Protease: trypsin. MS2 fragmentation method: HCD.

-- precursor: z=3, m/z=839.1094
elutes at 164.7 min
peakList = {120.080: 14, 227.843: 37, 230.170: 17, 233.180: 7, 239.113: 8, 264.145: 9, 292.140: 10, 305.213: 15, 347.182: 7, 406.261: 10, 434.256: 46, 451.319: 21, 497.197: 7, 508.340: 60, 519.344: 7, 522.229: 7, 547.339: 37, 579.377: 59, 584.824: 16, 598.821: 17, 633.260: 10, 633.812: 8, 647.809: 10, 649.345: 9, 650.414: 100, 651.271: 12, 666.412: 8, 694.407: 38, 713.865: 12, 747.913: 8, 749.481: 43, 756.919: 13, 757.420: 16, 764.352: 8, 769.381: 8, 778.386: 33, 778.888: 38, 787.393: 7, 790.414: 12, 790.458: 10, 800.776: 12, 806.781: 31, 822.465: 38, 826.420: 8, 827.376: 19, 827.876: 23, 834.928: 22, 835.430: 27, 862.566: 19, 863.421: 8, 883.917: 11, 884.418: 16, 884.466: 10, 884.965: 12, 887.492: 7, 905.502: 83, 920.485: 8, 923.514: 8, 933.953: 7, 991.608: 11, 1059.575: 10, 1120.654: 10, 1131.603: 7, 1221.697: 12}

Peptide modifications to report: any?
Yes. Mods: a TMTpro tag on the N-terminus, phosphorylation on T5 and a TMTpro tag on K17.

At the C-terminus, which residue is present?
Lysine, written K.

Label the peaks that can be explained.
mz,ion
451.319,y1
508.340,y2
579.377,y3
650.414,y4
749.481,y5
862.566,y6
991.608,y7
1120.654,y8
1221.697,y9
756.919,y12^2+
434.256,b1
547.339,b2
694.407,b3
822.465,b4
647.809,b8^2+
827.376,b11^2+
883.917,b12^2+
747.913,y12-H2O^2+
905.502,b5-H3PO4
1059.575,b7-H3PO4
598.821,b8-H3PO4^2+
649.345,b9-H3PO4^2+
713.865,b10-H3PO4^2+
778.386,b11-H3PO4^2+
834.928,b12-H3PO4^2+
884.466,b13-H3PO4^2+
406.261,a1
519.344,a2
666.412,a3
239.113,int HT
292.140,int PGH
497.197,int HTEE
522.229,int PGHTE
651.271,int PGHTEE
120.080,imm F
305.213,whole tag
757.420,y12^2+ M+1
778.888,b11-H3PO4^2+ M+1
827.876,b11^2+ M+1
835.430,b12-H3PO4^2+ M+1
884.418,b12^2+ M+1
884.965,b13-H3PO4^2+ M+1

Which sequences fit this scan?
(tmtpro)-ELFQT(ph)PGHTEELVAAGK(tmtpro)
Est. probability: 99%

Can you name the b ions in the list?
b1, b2, b3, b4, b8, b11 and b12.